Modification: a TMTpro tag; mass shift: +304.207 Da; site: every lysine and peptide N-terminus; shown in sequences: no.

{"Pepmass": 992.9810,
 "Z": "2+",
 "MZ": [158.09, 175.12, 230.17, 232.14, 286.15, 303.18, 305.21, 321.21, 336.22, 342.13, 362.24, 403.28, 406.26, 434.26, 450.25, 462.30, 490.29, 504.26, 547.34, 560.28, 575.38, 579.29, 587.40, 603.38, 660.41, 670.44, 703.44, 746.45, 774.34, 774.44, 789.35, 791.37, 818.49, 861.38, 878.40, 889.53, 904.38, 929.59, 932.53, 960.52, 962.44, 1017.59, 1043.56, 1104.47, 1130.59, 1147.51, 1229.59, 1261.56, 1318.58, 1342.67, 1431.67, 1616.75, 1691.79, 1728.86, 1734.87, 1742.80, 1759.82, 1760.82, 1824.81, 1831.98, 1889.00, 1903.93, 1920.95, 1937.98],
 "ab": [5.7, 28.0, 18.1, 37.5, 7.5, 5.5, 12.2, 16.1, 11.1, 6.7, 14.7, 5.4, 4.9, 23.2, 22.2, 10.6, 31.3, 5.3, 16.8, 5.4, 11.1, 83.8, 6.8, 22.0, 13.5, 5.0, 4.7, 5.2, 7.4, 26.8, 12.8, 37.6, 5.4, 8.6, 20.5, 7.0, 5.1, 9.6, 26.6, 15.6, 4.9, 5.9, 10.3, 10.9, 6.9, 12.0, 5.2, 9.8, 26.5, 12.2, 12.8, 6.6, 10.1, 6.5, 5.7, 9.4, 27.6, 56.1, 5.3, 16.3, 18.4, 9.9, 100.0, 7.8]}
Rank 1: GQLGNWM[+15.9949]SPDEFQR
Est. probability: 0.99
Elemental formula: C80[13C]7H130N22[15N]2O27S
Error: +2.1 ppm
Backbone bonds with an ion: 11 of 13
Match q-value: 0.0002
Protein: Phosphoenolpyruvate carboxykinase [GTP], mitochondrial (Pck2, Q8BH04)
Order not fixed by the main ion series: G4-N5, P9-D10
Ions assigned: y4 579.29, y6 791.37, b2 490.29, y1 175.12, b5 774.44, a6 932.53, y11-CH4SO 1318.58, y3 450.25, b3 603.38, y7 878.40, b6 960.52, b1 362.24, y12-CH4SO 1431.67, b10-CH4SO 1342.67, intact tag 305.21, y9-CH4SO 1147.51, a3 575.38, a2 462.30, b7-CH4SO 1043.56, y10-CH4SO 1261.56, y7-NH3 861.38, y2-NH3 286.15, y6-NH3 774.34, b8-CH4SO 1130.59, int PDE 342.13, y1-NH3 158.09, y2 303.18, a5 746.45

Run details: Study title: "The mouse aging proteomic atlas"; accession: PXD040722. The specimen is from Mus musculus. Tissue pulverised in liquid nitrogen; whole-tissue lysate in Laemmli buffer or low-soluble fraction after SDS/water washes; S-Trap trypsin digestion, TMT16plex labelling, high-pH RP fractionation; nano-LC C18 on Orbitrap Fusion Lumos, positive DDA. Experimental condition: strain: C57BL/6J; genotype: wild type; mixed in run: ages 6, 15, 24 and 30 months. Cleaved with trypsin. Recorded on Orbitrap Fusion Lumos.